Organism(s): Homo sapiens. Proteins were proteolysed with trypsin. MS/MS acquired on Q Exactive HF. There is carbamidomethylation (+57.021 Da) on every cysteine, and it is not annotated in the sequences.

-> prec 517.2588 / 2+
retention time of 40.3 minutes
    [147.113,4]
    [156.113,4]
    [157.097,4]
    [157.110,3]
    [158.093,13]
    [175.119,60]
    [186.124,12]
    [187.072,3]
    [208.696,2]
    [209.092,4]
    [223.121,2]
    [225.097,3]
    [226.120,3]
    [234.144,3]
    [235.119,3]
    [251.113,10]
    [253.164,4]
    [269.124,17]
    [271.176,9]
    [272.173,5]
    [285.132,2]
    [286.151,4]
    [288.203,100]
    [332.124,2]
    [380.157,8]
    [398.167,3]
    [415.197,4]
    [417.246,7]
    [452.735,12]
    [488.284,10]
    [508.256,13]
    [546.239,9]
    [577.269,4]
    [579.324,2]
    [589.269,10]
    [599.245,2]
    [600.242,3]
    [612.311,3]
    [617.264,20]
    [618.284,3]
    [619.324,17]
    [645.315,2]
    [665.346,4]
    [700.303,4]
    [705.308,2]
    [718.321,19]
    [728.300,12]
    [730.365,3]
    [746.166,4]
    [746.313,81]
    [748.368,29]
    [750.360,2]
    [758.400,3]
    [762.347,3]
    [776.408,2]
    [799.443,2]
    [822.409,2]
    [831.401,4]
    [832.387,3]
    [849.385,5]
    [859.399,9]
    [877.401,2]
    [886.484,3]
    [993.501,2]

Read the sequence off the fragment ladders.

The precursor, m/z 517.2588 with charge state 2+, has neutral mass 1032.503 Da.

With water plus a proton (19.018) as the starting point, the y ladder from the C-terminus reads:
y1 175.119: +156.101 = R
y2 288.203: +113.084 = L/I
y3 417.246: +129.043 = E
y4 488.284: +71.038 = A
y5 619.324: +131.040 = M
y6 748.368: +129.044 = E
Delta (MH+ - last y): 285.14 = a gap that fits E + R, or V + W (order open)

b series from the N-terminal end, starting value H+ (1.007):
b2 286.151: +285.144 = a gap that fits E + R, or V + W (order open)
b3 415.197: +129.046 = E
b4 546.239: +131.042 = M
b5 617.264: +71.025 = A
b6 746.313: +129.049 = E
b7 859.399: +113.086 = L/I
MH+ - H2O - last b ion: 156.10 = R

That gives (285.144 Da)EMAELR; these steps do not settle the rest. Any L could be I.

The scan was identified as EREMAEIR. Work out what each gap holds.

Gap 285.144 -> ER (285.144)
Calculated mass 1032.502 Da; observed 1032.503 Da.

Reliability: near certain
Peaks accounted for:
y1-H2O: 157.110
y1-NH3: 158.093
y1: 175.119
b2-NH3: 269.124
y2-NH3: 271.176
b2: 286.151
y2: 288.203
b3-NH3: 398.167
b3: 415.197
y3: 417.246
y7++: 452.735
y4: 488.284
precursor-H2O++: 508.256
b4: 546.239
b5-NH3: 600.242
b5: 617.264
y5: 619.324
a6: 718.321
b6-H2O: 728.300
y6-H2O: 730.365
b6: 746.313
y6: 748.368
a7: 831.401
b7: 859.399